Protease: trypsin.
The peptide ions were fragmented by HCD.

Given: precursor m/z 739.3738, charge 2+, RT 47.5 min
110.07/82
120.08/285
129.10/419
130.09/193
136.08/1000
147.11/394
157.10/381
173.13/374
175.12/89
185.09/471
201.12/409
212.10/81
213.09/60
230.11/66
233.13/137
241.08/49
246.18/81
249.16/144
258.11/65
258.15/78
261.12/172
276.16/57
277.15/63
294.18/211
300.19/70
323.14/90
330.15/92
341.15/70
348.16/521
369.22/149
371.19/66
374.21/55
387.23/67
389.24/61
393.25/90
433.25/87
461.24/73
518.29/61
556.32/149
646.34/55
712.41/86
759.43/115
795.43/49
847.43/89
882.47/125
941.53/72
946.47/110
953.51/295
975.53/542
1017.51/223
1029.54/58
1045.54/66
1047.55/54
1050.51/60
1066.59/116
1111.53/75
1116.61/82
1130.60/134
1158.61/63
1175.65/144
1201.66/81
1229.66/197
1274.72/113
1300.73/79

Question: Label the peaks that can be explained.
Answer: imm F (120.08), y1-H2O (129.10), y1-NH3 (130.09), imm Y (136.08), y1 (147.11), a2 (157.10), b2 (185.09), PY-CO internal (233.13), PY internal (261.12), y2-NH3 (277.15), y2 (294.18), b3-H2O (330.15), b3 (348.16), PYI internal (374.21), y3 (393.25), a4 (433.25), b4 (461.24), y4 (556.32), y6 (712.41), y8-CH4SO (882.47), y8 (946.47), y9-CH4SO (953.51), y9 (1017.51), y10-CH4SO (1066.59), y10 (1130.60), y11-CH4SO (1229.66)

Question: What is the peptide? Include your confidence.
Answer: SPYIASM(+15.99)GVYVFK (confidence 0.99)

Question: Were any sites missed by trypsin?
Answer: None were missed.